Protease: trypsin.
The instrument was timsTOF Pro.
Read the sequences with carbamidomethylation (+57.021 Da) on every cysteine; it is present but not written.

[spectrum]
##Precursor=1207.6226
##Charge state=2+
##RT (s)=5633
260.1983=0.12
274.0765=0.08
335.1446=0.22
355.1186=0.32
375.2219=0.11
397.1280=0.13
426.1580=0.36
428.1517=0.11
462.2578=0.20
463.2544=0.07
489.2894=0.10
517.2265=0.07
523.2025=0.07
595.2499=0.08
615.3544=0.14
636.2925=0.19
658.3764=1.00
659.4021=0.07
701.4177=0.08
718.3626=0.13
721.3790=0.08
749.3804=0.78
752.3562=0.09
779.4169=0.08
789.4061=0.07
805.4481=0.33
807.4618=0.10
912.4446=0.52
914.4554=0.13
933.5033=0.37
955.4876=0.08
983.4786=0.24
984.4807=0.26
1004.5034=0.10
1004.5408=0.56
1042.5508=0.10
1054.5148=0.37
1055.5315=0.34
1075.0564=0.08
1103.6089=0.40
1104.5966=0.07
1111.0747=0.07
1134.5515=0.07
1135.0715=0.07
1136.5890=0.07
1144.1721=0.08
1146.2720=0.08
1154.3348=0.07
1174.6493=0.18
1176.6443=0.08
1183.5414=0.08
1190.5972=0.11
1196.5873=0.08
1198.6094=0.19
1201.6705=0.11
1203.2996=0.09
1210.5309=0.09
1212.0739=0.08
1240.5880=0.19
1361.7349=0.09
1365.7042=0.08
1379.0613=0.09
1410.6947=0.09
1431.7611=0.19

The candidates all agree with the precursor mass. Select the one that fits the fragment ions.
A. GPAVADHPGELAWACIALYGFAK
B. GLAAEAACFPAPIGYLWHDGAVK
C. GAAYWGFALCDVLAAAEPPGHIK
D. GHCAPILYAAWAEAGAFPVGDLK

Candidate D: GHCAPILYAAWAEAGAFPVGDLK. The counts of b and y ions that match are 2 for A, 1 for B, 3 for C and 12 for D.

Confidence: 90%
Peak labels: y2 = 260.1983, y3 = 375.2219, b3 = 355.1186, b4 = 426.1580, b5 = 523.2025, b6 = 636.2925, b7 = 749.3804, b8 = 912.4446, b9 = 983.4786, b10 = 1054.5148, b11 = 1240.5880, b22^2 = 1134.5515, a7 = 721.3790, a9 = 955.4876, parent-18^2 = 1198.6094, b9+i = 984.4807